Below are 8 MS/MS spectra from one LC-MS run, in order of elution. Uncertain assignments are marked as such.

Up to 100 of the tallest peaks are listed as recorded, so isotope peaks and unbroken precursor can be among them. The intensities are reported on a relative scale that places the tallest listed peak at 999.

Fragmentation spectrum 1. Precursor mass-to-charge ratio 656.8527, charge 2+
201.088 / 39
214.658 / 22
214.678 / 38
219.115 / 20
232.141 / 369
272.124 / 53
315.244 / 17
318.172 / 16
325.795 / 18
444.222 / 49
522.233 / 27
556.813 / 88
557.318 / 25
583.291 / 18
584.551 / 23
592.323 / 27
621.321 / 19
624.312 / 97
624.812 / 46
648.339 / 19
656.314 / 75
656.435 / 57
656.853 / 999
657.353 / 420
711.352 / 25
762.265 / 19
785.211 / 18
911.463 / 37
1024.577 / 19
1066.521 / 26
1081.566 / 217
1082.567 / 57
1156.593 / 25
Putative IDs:
1. AEALK[+72.0211]QRPDGR [90%]
Elemental formula: C54H93N19O19
Order not fixed by the main ion series: A1-E2, L4-R7, P8-D9, G10-R11
Fragment annotation: b2+ 201.088 | y2+ 232.141 | b3+ 272.124 | y4+ 444.222 | y9++ 556.813 | y9++ isotope 557.318 | y5-NH3+ 583.291 | precursor-NH3++ 648.339 | precursor++ 656.853 | precursor++ isotope 657.353 | y6-NH3+ 711.352 | y7-NH3+ 911.463 | b9+ 1081.566 | b9+ isotope 1082.567

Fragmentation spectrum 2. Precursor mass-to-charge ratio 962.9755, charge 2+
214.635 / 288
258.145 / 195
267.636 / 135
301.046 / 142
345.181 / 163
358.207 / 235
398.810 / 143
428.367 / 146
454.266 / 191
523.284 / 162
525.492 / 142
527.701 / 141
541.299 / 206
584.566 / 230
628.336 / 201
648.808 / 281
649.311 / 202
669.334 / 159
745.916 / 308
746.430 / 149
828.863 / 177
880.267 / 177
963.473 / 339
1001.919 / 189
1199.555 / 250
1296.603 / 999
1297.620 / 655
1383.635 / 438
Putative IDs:
1. SPVGK[+72.0211]SPPSTGSTYGSSQK isolated at M+1 [40%]
Fragment annotation: y2-NH3+ 258.145 | y3-NH3+ 345.181 | internal-PVGK[+72.0211] 454.266 | b5-H2O+ 523.284 | b5+ 541.299 | b6+ 628.336 | y13++ 648.808 | y13++ isotope 649.311 | y12+ 1199.555 | y13+ 1296.603 | y14+ 1383.635

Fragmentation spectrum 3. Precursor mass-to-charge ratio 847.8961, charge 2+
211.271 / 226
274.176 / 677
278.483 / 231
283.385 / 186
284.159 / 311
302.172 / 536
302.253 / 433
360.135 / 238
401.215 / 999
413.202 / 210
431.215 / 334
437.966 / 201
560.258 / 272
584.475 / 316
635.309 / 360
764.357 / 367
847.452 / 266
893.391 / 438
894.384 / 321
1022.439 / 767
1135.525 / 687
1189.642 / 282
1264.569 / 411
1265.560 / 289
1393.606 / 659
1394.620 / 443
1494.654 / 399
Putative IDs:
1. K[+72.0211]TEELEEESFPER [75%]
Fragment annotation: a2+ 274.176 | b2-H2O+ 284.159 | b2+ 302.172 | y3+ 401.215 | b3-H2O+ 413.202 | b3+ 431.215 | b4+ 560.258 | y5+ 635.309 | y6+ 764.357 | y7+ 893.391 | y8+ 1022.439 | y9+ 1135.525 | y10+ 1264.569 | y11+ 1393.606 | y11+ isotope 1394.620 | y12+ 1494.654

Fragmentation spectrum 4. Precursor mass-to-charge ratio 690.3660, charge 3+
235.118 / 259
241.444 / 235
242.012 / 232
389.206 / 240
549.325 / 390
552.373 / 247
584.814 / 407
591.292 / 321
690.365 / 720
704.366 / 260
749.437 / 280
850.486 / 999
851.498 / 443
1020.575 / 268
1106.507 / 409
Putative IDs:
1. HPELNISEEGITK[+72.0211]STLTK [40%]
Fragment annotation: b2+ 235.118 | y5+ 549.325 | b5+ 591.292 | precursor+++ 690.365 | b6+ 704.366 | y6+ 749.437 | y7+ 850.486 | y9+ 1020.575 | b10+ 1106.507

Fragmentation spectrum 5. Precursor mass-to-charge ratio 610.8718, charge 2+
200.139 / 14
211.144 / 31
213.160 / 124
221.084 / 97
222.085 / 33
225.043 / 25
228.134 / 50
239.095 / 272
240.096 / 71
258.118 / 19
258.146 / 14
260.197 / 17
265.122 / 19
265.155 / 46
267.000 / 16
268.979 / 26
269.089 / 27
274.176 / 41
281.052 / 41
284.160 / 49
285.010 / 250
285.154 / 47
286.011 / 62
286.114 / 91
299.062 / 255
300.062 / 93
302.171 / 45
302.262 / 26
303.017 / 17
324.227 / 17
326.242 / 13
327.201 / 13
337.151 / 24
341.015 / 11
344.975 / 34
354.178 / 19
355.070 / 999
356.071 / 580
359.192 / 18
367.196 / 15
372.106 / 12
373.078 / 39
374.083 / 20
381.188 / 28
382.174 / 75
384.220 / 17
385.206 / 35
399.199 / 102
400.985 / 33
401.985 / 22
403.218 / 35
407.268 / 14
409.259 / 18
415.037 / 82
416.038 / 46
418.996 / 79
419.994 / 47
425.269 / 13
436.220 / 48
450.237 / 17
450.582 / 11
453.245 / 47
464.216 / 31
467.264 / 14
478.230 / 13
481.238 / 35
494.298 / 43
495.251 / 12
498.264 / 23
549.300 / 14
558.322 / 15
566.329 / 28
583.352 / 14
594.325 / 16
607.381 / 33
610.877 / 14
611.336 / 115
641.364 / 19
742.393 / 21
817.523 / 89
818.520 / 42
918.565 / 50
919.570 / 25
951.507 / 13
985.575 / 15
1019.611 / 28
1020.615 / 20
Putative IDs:
1. K[+72.0211]TTPLLSFLK isolated at M+1 [40%]
Fragment annotation: y2+ 260.197 | a2+ 274.176 | b2-H2O+ 284.160 | b2+ 302.171 | b3-H2O+ 385.206 | b3+ 403.218 | y3+ 407.268 | y7++ 409.259 | y4+ 494.298 | y5+ 607.381 | y7+ 817.523 | y7+ isotope 818.520 | y8+ 918.565 | y8+ isotope 919.570 | y9+ 1019.611 | y9+ isotope 1020.615

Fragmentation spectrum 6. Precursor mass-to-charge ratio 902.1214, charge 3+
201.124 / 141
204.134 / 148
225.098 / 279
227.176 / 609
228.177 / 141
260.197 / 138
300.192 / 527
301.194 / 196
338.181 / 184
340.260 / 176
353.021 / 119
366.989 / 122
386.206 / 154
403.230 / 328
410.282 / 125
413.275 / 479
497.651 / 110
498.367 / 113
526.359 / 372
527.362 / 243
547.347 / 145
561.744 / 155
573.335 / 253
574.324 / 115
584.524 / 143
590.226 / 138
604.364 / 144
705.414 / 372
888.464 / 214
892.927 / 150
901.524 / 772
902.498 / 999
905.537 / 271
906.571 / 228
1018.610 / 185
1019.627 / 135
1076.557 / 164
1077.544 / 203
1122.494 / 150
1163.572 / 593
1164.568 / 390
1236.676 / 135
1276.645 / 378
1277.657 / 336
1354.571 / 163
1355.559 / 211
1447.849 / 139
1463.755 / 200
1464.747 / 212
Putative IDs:
1. SHILEDDENSVDISMLK[+72.0211]TGSSLLK isolated at M+1 [40%]
Fragment annotation: b2+ 225.098 | y2+ 260.197 | b3+ 338.181 | y5+ 547.347 | b10-H2O++ 561.744 | y6+ 604.364 | y7+ 705.414 | y8+ 905.537 | y9+ 1018.610 | y11+ 1236.676 | b12+ 1354.571

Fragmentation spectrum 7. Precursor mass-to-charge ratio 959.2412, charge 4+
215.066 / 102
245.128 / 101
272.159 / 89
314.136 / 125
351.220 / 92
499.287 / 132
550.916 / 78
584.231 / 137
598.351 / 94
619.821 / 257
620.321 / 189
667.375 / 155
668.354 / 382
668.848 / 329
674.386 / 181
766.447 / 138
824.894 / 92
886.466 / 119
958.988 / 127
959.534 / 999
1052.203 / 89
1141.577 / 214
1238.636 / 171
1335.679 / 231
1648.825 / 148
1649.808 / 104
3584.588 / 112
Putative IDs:
1. AK[+72.0211]QVVSVVQDEEVGLPFEASPESPPPASPDGVTEIR isolated at M+1 [40%]
Fragment annotation: internal-PF 245.128 | b2+ 272.159 | internal-SPE 314.136 | b4+ 499.287 | b5+ 598.351 | y12++ 619.821 | y12++ isotope 620.321 | b6-H2O+ 667.375 | y13++ 668.354 | y6+ 674.386 | b7-H2O+ 766.447 | y8+ 886.466 | precursor++++ 958.988 | y11+ 1141.577 | y12+ 1238.636 | y13+ 1335.679 | y16+ 1648.825 | b32-NH3++ 1649.808

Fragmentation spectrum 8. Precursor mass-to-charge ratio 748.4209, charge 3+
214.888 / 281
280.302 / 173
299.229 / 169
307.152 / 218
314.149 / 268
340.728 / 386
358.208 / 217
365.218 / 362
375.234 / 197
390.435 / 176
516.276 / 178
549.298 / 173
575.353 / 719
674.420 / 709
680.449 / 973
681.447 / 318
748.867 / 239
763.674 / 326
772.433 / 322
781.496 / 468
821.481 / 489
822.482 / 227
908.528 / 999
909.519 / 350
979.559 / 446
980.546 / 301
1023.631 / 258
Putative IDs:
1. LAPSFPSPPAVSIASFVTVK[+72.0211]R [40%]
Fragment annotation: y2-NH3+ 358.208 | internal-PPAV 365.218 | y2+ 375.234 | b5+ 516.276 | internal-PSPPAV 549.298 | y4+ 575.353 | y5+ 674.420 | y14++ 772.433 | y6+ 821.481 | y6+ isotope 822.482 | y7+ 908.528 | y8+ 979.559

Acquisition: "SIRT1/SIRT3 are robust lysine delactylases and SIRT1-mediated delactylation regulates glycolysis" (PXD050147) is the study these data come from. Sample source (organism): Homo sapiens. Experimental condition: strain: HepG2; material: cells; health: hepatoblastoma; genotype: SIRT1 knockout; extract: lysine lactylation peptide enrichment (pan anti-Kla). Protein digestion was performed with trypsin. Acquisition: HCD on Q Exactive HF.